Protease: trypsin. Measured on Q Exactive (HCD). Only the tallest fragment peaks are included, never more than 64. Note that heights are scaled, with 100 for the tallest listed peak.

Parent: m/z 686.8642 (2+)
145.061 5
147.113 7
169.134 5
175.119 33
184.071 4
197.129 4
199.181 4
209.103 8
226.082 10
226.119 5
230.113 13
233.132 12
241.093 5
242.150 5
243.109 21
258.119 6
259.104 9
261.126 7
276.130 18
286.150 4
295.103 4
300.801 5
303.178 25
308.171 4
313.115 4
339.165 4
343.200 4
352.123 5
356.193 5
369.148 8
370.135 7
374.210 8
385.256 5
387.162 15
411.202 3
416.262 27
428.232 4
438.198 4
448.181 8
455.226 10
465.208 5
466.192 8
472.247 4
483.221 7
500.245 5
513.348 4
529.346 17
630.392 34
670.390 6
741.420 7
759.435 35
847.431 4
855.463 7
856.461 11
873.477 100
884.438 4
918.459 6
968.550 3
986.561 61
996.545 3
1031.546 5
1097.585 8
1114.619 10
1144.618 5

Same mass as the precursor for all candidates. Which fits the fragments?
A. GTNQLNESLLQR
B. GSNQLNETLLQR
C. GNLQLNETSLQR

B
Matched fragment ions of the b and y series: 4 for A, 13 for B and 4 for C.

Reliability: near certain, 99%
Annotated peaks: y1+ 175.119 | y2+ 303.178 | y3+ 416.262 | y4+ 529.346 | y5+ 630.392 | y6+ 759.435 | y7+ 873.477 | y8+ 986.561 | y9+ 1114.619 | b2+ 145.061 | b3+ 259.104 | b4+ 387.162 | b5+ 500.245 | y2-NH3+ 286.150 | y6-H2O+ 741.420 | y7-H2O+ 855.463 | y8-H2O+ 968.550 | y9-NH3+ 1097.585 | b3-H2O+ 241.093 | b4-H2O+ 369.148 | b4-NH3+ 370.135 | b5-NH3+ 483.221 | a5+ 472.247 | internal QL 242.150 | internal NQ 243.109 | internal NQL 356.193